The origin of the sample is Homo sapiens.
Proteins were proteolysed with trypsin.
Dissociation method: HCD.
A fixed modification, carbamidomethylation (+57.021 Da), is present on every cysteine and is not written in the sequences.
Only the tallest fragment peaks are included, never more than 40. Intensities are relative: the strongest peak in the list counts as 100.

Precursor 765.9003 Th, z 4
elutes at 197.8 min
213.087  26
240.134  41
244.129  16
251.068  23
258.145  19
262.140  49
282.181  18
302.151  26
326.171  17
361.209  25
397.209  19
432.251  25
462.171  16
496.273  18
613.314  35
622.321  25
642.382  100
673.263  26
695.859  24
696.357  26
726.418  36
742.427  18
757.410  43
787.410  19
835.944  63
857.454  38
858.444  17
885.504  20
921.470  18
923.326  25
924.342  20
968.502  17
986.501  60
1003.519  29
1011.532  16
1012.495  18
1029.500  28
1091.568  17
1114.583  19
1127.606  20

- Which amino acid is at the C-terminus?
  It is lysine (K).

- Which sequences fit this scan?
  EDLRVLMEKEFPGFLENQKDPLAVDK
Match probability: 99%
Alternatives: none in contention

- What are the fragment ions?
  213.087 [int DP], 240.134 [int EK-H2O], 244.129 [y2-H2O], 258.145 [int EK], 262.140 [y2], 282.181 [int PLA], 302.151 [int FPG], 326.171 [int DPL], 361.209 [y3], 397.209 [int DPLA], 432.251 [y4], 613.314 [b10-H2O 2+], 622.321 [b10 2+], 642.382 [y6], 695.859 [b11 2+], 696.357 [b11 2+ isotope], 726.418 [b6], 757.410 [y7], 787.410 [y14 2+], 835.944 [y15 2+], 857.454 [b7], 885.504 [y8], 986.501 [b8], 1114.583 [b9], 1127.606 [y10]

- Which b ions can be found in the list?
  b6, b7, b8, b9, b10 and b11.